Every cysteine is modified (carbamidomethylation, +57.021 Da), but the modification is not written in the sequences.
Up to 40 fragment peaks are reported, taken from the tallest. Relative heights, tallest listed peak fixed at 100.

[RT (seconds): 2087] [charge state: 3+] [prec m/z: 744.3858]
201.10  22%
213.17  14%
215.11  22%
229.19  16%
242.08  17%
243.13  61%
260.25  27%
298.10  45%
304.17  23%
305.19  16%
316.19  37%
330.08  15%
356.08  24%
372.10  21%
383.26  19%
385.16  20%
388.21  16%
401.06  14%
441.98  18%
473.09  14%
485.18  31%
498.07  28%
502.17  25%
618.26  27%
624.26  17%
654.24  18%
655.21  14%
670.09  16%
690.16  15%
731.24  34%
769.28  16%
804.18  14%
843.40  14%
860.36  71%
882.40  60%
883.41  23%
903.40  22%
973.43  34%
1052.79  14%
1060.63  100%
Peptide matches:
- LDGNRNPDPSLEGEIHVIQK	probable, 90%
Modifications: none; Calculated mass: 2230.1342 Da; Protein match: Polyketide biosynthesis malonyl-ACP decarboxylase PksF (pksF, P40804); Location: 267-286; Organism: Bacillus subtilis; Precursor neutral mass: 2230.136 Da
Peak identities: a2+ = 201.10 | b2+ = 229.19 | a4+ = 372.10 | y3+ = 388.21 | b8++ = 441.98 | y5+ = 624.26 | b8+ = 882.40 | b8+ isotope = 883.41 | y17++ = 973.43 | y9+ = 1052.79

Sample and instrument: The sample under study is from Bacillus subtilis subsp. subtilis NCIB 3610 = ATCC 6051 = DSM 10. The sample: strain: NCIB 3610; material: pellicle biofilm cells; time: 32 h. Proteins were digested with trypsin. The fragmentation method was HCD. Fragment m/z values are accurate only to about 0.5.